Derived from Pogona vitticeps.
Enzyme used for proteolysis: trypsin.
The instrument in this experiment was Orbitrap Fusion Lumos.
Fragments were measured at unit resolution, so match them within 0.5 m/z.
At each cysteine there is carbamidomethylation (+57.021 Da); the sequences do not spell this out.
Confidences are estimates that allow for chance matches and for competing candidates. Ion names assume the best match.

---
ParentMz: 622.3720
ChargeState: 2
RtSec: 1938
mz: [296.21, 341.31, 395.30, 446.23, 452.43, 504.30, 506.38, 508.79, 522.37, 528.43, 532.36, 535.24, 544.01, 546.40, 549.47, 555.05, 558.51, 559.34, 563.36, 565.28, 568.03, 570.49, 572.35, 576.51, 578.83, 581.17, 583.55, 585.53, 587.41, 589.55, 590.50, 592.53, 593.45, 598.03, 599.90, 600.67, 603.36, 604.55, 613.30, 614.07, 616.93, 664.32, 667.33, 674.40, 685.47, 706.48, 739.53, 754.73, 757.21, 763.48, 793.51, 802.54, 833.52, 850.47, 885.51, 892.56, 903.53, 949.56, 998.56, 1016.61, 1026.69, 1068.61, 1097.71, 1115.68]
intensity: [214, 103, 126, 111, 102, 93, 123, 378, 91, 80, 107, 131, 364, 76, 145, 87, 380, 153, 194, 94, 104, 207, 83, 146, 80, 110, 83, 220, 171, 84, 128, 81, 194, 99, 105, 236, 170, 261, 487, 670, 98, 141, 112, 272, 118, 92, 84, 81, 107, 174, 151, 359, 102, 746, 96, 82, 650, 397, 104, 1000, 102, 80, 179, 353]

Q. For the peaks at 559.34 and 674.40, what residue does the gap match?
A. The observed gap, 115.06, agrees with the residue mass of aspartate (D), 115.03.

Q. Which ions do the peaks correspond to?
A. 446.23 [y5]; 559.34 [y6 +L]; 674.40 [y7 +D]; 802.54 [y8 +K]; 903.53 [y9 +T]; 452.43 [y9++]; 1016.61 [y10 +L]; 508.79 [y10++]; 1115.68 [y11 +V]; 558.51 [y11++]; 341.31 [b3 +KVL]; 570.49 [b5 +TK]; 685.47 [b6 +D]; 1026.69 [b10]; 1097.71 [b11 +A]; 885.51 [y9-H2O]; 549.47 [b11++ or y11-H2O++]; 613.30 [p-H2O++]

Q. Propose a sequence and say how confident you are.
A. KVLTKDLGGNAK, 99%

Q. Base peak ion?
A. Peak m/z 1016.61 -> y10: the last 10 residues (LTKDLGGNAK), charge 1+.

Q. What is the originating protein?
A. Isocitrate dehydrogenase [NAD] subunit, mitochondrial (IDH3A, A0A6J0T351), residues 338 to 349.